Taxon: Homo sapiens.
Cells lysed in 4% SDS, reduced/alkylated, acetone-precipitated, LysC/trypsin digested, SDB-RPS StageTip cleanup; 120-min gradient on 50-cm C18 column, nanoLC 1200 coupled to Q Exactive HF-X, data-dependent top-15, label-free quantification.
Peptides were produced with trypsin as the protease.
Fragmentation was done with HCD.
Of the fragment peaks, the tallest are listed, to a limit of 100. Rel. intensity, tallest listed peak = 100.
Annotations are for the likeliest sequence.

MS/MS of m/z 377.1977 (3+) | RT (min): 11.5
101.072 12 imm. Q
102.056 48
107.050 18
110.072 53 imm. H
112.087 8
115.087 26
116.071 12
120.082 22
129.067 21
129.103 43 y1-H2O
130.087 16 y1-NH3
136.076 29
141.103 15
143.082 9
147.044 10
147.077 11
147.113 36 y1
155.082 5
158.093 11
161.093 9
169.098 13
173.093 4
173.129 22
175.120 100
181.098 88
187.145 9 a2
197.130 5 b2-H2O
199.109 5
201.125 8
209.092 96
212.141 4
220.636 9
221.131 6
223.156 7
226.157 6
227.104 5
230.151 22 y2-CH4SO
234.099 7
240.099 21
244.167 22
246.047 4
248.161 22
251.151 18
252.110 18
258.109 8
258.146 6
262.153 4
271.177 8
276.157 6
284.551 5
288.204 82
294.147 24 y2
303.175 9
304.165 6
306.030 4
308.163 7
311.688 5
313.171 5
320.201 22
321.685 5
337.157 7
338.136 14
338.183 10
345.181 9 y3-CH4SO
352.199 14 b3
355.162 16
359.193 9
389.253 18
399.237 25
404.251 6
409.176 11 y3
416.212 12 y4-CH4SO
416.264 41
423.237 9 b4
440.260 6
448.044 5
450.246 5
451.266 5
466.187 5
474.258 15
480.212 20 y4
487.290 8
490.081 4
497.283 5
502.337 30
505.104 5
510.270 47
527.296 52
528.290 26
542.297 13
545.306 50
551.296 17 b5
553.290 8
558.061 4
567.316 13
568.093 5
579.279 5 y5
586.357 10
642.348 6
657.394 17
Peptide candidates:
* TLHAQVADM(ox)K: fairly high
Formula: C47H80N14O16S
Monoisotopic mass: 1128.5597 Da
Precursor error: +10.2 ppm
Explained intensity: 18%
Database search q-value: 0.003
Peptide ends: one end was not made by the enzyme
Order not fixed by the main ion series: T1-H3